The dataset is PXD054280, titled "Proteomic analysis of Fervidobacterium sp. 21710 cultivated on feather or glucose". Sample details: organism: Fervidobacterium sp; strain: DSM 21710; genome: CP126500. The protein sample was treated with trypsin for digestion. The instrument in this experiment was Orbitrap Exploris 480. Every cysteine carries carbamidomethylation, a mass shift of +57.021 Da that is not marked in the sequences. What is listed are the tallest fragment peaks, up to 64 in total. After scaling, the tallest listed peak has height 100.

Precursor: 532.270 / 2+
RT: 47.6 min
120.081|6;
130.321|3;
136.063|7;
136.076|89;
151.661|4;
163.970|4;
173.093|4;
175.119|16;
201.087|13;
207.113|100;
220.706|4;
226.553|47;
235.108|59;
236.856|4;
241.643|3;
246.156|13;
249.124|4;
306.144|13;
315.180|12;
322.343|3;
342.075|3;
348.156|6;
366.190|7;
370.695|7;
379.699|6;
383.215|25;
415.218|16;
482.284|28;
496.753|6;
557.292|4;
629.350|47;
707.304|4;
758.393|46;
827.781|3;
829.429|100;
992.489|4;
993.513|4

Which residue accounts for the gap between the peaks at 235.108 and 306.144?
The observed gap, 71.036, agrees with the residue mass of alanine (A), 71.037.

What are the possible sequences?
AYAEFVHAR (prob. 0.99)

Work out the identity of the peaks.
829.429 [y7], 207.113 [a2], 136.076 [imm(Y)], 235.108 [b2], 629.350 [y5], 758.393 [y6], 482.284 [y4], 383.215 [y3], 415.218 [y7++], 175.119 [y1], 201.087 [internal AE], 306.144 [b3], 246.156 [y2], 315.180 [y5++], 366.190 [y3-NH3], 370.695 [y6-H2O++], 120.081 [imm(F)], 496.753 [y8++], 348.156 [internal AEF], 379.699 [y6++], 173.093 [internal AE-CO], 992.489 [y8], 241.643 [y4++]

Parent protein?
Rubrerythrin (ENT72_08765, A0A172T2N9, Fervidobacterium pennivorans), residues 46 to 54 (not unique: other genes encoding it, 1).

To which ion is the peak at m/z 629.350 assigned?
Identity of m/z 629.350: y5 - the last 5 residues (FVHAR), charge 1+.

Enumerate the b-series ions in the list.
b2 and b3.

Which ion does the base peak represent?
m/z 829.429 is due to y7, that is, the last 7 residues (AEFVHAR), charge 1+.